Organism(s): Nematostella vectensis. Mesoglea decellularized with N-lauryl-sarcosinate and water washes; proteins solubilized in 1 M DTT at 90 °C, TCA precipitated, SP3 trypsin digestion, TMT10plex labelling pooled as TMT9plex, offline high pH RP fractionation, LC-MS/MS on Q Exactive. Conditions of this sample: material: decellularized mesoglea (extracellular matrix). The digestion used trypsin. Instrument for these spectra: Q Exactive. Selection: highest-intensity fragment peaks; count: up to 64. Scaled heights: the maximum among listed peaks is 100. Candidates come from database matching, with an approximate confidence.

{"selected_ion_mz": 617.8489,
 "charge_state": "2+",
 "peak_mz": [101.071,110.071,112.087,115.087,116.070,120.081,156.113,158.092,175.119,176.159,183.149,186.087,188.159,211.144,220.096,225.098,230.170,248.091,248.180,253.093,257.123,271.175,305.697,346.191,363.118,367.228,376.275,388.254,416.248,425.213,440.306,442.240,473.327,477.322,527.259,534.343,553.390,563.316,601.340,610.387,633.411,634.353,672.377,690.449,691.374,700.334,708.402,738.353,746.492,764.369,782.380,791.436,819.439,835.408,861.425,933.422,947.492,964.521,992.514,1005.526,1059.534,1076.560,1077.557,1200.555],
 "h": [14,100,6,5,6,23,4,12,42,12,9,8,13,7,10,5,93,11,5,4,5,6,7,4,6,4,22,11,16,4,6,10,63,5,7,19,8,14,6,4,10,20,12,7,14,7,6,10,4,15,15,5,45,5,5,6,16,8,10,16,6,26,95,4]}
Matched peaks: y1 (175.119); y5 (601.340); y6 (672.377); b1 (416.248); b2 (563.316); b3 (634.353); b4 (691.374); b5 (819.439); b6 (947.492); y1-NH3 (158.092); y2-NH3 (271.175); a1 (388.254); a5 (791.436); internal AGQ (257.123); imm(Q) (101.071); imm(R-NH3) (112.087); imm(F) (120.081); intact tag (230.170)
Likeliest peptide: (+229.16)-WFAGQQIR
Posterior probability: 99%
Mods: a TMT 6/10/11-plex tag on the N-terminus
Molecular formula: C55[13C]4H88N15[15N]O13
Theoretical neutral mass: 1233.6821 Da
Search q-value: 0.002
Protein's organism: Nematostella vectensis
Stretches of unproven order: none